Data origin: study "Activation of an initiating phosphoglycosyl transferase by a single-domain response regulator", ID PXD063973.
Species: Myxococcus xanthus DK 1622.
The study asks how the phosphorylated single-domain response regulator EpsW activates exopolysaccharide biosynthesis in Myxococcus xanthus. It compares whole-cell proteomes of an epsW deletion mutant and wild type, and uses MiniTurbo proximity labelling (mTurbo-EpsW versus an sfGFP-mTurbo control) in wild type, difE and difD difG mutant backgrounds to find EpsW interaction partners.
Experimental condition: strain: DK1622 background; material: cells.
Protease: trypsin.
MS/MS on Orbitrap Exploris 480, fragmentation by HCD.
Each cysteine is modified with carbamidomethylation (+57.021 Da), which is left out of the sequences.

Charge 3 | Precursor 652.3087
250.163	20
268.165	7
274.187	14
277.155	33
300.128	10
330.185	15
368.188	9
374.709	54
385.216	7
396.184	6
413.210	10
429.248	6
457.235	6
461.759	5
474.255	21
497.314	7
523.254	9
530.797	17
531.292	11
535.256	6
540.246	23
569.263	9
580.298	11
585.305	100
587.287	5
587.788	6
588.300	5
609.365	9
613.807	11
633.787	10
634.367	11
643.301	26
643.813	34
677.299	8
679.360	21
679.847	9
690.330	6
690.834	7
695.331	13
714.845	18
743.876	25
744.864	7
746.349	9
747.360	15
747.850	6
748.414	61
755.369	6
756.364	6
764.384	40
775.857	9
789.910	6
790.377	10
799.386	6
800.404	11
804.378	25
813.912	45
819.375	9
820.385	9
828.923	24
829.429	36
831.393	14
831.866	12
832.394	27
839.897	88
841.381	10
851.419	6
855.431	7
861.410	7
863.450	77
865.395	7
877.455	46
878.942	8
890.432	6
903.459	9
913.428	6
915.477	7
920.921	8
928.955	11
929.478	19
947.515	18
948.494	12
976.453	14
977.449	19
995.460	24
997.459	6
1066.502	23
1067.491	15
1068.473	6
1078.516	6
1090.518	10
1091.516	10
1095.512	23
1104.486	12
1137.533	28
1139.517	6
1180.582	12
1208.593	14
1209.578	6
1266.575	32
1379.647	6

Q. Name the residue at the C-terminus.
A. Arginine, i.e. R.

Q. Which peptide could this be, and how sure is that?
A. YIAGGNIEAAYHDEIYR, good, 90%

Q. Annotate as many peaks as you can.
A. 580.298 -> y4 | 695.331 -> y5 | 832.394 -> y6 | 995.460 -> y7 | 1066.502 -> y8 | 1137.533 -> y9 | 569.263 -> y9²⁺ | 1266.575 -> y10 | 633.787 -> y10²⁺ | 1379.647 -> y11 | 690.330 -> y11²⁺ | 747.360 -> y12²⁺ | 775.857 -> y13²⁺ | 804.378 -> y14²⁺ | 839.897 -> y15²⁺ | 277.155 -> b2 | 977.449 -> y7-H2O | 831.393 -> y15-NH3²⁺ | 330.185 -> b3-H2O | 800.404 -> b8-H2O | 300.128 -> int. AGGN | 690.834 -> y11²⁺ iso1

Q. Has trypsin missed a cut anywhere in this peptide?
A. Missed sites: 0.

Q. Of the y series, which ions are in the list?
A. y4, y5, y6, y7, y8, y9, y10, y11, y12, y13, y14 and y15.

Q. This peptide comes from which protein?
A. diguanylate cyclase (MXAN_4029, Q1D565), residues 113 to 129.